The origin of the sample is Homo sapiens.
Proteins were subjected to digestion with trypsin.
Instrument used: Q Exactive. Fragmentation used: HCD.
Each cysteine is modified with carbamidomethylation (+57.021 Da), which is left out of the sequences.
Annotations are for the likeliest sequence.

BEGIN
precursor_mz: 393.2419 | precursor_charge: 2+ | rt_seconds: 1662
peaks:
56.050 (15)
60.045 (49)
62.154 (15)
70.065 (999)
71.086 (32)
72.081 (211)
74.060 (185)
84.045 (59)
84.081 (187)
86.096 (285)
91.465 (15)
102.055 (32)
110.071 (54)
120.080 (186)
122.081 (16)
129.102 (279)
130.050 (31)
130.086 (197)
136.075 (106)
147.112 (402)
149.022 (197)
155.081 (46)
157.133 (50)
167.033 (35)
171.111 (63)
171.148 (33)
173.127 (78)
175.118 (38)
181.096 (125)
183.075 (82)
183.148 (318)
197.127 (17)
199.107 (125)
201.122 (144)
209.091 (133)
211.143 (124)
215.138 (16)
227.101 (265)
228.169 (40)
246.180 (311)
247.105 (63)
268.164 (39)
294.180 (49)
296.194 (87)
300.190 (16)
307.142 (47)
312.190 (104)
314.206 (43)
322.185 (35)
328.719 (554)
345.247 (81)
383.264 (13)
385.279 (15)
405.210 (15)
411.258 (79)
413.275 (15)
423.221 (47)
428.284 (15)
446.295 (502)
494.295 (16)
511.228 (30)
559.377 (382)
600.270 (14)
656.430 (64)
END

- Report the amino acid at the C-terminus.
  Lysine, i.e. K.

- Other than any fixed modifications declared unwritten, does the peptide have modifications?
  Yes, the peptide has formylation on the N-terminus.

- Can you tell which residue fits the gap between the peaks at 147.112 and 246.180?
  The step is 99.068; valine (V) has residue mass 99.068 and matches it.

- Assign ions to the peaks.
  - 70.065: imm P
- 72.081: imm V
- 74.060: imm T
- 84.081: imm K-NH3
- 86.096: imm L/I
- 102.055: a1+
- 129.102: y1-H2O+
- 130.050: b1+
- 130.086: y1-NH3+
- 147.112: y1+
- 173.127: TV-CO internal
- 183.148: PI-CO internal
- 199.107: a2+
- 201.122: TV internal
- 209.091: b2-H2O+
- 211.143: PI internal
- 215.138: y4-NH3++
- 227.101: b2+
- 228.169: y2-H2O+
- 246.180: y2+
- 296.194: ITV-H2O internal
- 300.190: TVV internal
- 312.190: a3+
- 314.206: ITV internal
- 328.719: y6++
- 345.247: y3+
- 411.258: PITV internal
- 413.275: ITVV internal
- 423.221: b4-H2O+
- 428.284: y4-H2O+
- 446.295: y4+
- 559.377: y5+
- 656.430: y6+

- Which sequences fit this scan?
  (+27.99)-TPITVVK
Confidence in the match: probable
Competing matches: T(+27.99)PITVVK, outside chance

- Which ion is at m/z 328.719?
  The peak at m/z 328.719 comes from y6++, that is, the last 6 residues (PITVVK), charge 2+.

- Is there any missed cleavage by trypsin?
  No missed cleavages.

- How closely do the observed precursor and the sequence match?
  Calc. m/z 393.2420, error -0.3 ppm.

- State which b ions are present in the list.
  b1 and b2.